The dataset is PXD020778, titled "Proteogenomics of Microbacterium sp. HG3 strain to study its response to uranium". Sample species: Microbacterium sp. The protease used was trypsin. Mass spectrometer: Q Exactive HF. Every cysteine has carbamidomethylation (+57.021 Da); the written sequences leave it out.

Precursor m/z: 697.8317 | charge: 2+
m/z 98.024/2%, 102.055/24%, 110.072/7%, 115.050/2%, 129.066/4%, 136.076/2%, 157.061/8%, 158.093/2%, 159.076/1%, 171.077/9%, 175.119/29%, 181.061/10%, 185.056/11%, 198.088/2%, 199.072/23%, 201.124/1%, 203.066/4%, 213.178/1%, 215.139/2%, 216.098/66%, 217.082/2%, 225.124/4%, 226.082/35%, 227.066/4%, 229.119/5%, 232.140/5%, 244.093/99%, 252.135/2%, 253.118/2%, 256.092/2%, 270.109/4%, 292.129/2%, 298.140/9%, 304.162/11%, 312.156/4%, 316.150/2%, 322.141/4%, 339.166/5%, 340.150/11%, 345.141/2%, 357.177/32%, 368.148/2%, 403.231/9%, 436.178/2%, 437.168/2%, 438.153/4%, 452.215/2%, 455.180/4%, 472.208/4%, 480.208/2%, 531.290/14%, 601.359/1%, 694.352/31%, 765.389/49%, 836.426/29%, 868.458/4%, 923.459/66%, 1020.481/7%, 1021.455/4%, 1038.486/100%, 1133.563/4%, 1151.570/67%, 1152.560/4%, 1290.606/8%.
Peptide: NELDSAAYQVER (0.99)
Modifications: none; Error: +1.1 ppm; Cleavages seen: 10 of 11; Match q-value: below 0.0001; Neutral mass: 1393.649 Da; Order not shown by the fragments: N1-E2
Interpreted peaks:
m/z 98.024/2% [?], 102.055/24% [imm(E)], 110.072/7% [?], 115.050/2% [?], 129.066/4% [?], 136.076/2% [imm(Y)], 157.061/8% [?], 158.093/2% [y1-NH3], 159.076/1% [int. SA], 171.077/9% [?], 175.119/29% [y1], 181.061/10% [?], 185.056/11% [int. DS-H2O], 198.088/2% [?], 199.072/23% [?], 201.124/1% [int. LD-CO], 203.066/4% [int. DS], 213.178/1% [?], 215.139/2% [?], 216.098/66% [a2], 217.082/2% [?], 225.124/4% [?], 226.082/35% [b2-H2O], 227.066/4% [b2-NH3], 229.119/5% [int. LD], 232.140/5% [?], 244.093/99% [b2], 252.135/2% [?], 253.118/2% [?], 256.092/2% [?], 270.109/4% [?], 292.129/2% [int. YQ], 298.140/9% [int. LDS-H2O], 304.162/11% [y2], 312.156/4% [?], 316.150/2% [int. LDS], 322.141/4% [?], 339.166/5% [b3-H2O], 340.150/11% [b3-NH3], 345.141/2% [int. DSAA], 357.177/32% [b3], 368.148/2% [?], 403.231/9% [y3], 436.178/2% [?], 437.168/2% [?], 438.153/4% [?], 452.215/2% [?], 455.180/4% [b4-NH3], 472.208/4% [b4], 480.208/2% [?], 531.290/14% [y4], 601.359/1% [?], 694.352/31% [y5], 765.389/49% [y6], 836.426/29% [y7], 868.458/4% [?], 923.459/66% [y8], 1020.481/7% [y9-H2O], 1021.455/4% [y9-NH3], 1038.486/100% [y9], 1133.563/4% [y10-H2O], 1151.570/67% [y10], 1152.560/4% [?], 1290.606/8% [?].